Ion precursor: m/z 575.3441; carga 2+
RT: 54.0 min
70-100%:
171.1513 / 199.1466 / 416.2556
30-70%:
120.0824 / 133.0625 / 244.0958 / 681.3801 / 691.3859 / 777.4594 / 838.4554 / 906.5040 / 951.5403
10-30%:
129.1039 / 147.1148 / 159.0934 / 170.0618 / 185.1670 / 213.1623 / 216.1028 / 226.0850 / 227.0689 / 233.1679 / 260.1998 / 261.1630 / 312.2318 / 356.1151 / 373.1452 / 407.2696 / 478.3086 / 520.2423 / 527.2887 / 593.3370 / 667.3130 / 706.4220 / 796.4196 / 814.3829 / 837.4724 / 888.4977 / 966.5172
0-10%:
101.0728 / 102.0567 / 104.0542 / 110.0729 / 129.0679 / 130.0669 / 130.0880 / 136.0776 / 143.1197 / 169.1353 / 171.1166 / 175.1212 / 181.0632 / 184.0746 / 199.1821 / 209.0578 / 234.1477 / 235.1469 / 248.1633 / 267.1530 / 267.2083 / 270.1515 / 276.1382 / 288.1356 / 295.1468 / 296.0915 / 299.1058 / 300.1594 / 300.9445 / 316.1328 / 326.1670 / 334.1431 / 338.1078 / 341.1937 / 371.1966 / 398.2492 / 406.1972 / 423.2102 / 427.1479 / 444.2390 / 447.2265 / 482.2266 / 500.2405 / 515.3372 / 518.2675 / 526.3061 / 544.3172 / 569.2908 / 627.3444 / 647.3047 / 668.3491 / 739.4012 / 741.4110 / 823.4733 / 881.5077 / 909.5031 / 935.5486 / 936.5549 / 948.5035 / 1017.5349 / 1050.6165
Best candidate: VVLFFQPATK - firm
Modifications: none | Calculated mass: 1148.6594 Da | Mass error: +12.4 ppm | Share of listed intensity explained: 40% | Order taken from the database: P7-A8
Explained peaks:
ion	m/z
a2	171.1513
y4	416.2556
b2	199.1466
imm F	120.0824
y8	951.5403
y7	838.4554
y6	691.3859
y1	147.1148
b3	312.2318
y1-H2O	129.1039
y5-NH3	527.2887
y2	248.1633
y5	544.3172
y1-NH3	130.0880
imm Q	101.0728
y5-H2O	526.3061
y4-H2O	398.2492
y9	1050.6165
int(FFQ)	423.2102

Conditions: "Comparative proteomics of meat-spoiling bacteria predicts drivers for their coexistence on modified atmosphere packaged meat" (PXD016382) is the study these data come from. Protein digestion was performed with trypsin. Which instrument and fragmentation? Q Exactive HF-X and HCD.